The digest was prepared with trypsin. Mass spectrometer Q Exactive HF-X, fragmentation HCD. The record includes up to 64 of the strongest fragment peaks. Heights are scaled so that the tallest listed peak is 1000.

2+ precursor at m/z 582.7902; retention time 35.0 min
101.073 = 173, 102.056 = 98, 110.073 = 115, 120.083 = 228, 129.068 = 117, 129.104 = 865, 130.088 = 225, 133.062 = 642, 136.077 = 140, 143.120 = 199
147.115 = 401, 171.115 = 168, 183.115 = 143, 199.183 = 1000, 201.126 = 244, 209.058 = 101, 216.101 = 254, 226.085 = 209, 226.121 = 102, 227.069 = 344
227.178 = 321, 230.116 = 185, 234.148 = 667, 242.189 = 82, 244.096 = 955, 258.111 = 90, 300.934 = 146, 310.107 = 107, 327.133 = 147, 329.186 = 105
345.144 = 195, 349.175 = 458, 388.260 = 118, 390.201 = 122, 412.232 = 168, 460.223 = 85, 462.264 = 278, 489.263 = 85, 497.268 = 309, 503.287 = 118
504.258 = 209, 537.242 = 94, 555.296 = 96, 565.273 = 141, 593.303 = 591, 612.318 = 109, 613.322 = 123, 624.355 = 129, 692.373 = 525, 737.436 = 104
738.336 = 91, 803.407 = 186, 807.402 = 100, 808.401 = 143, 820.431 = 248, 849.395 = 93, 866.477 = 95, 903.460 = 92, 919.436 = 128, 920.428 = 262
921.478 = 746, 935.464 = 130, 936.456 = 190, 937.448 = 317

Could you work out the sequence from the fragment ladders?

The precursor appears at m/z 582.7902 with charge 2+; its neutral mass is 1163.566 Da.

Here is the y series, read from the C-terminus and starting from water plus a proton (19.018):
y1 147.115: +128.097 = K
y2 234.148: +87.033 = S
y3 349.175: +115.027 = D
y4 462.264: +113.089 = L/I
y5 593.303: +131.039 = M
y6 692.373: +99.070 = V
y7 820.431: +128.058 = Q
y8 921.478: +101.047 = T
End of the y ladder to MH+: 243.10 = a gap (could be D + Q, or E + N, or G + W, in either order)

b ions read from the N-terminal end; the starting point is a proton (1.007):
b2 244.096: +243.089 = a gap (could be D + Q, or E + N, or G + W, in either order)
b3 345.144: +101.048 = T

What the steps support is [243.089 Da]TQVMLDSK; they leave the rest open. Read L as L or I.

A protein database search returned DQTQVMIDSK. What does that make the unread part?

- DQ: calculated 243.086, observed 243.089
Total: 1163.549 Da calculated, 1163.566 Da from the precursor.

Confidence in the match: confident, 99%
Peaks accounted for: 244.096 -> b2; 129.104 -> y1-H2O; 921.478 -> y8; 234.148 -> y2; 593.303 -> y5; 692.373 -> y6; 349.175 -> y3; 147.115 -> y1; 227.069 -> b2-NH3; 462.264 -> y4; 216.101 -> a2; 820.431 -> y7; 130.088 -> y1-NH3; 226.085 -> b2-H2O; 345.144 -> b3; 803.407 -> y7-NH3; 230.116 -> internal QT; 101.073 -> immonium Q; 327.133 -> b3-H2O; 329.186 -> internal TQV